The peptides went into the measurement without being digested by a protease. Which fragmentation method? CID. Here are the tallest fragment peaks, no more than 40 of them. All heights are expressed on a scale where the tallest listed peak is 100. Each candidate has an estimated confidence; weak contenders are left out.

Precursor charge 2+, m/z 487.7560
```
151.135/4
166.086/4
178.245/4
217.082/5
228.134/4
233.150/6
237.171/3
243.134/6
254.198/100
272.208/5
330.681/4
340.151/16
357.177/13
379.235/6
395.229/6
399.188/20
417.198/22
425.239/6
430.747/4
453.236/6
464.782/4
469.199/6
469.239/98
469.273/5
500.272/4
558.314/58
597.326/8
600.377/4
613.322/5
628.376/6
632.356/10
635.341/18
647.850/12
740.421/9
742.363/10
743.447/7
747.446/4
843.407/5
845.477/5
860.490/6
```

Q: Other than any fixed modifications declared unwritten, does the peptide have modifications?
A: No, nothing to report.

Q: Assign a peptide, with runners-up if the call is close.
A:
#1 SESLPVETL 99%

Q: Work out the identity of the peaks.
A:
mz,ion
233.150,y2
558.314,y5
217.082,b2
417.198,b4
613.322,b6
742.363,b7
843.407,b8
740.421,y7-H2O
399.188,b4-H2O

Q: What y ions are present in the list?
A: y2 and y5.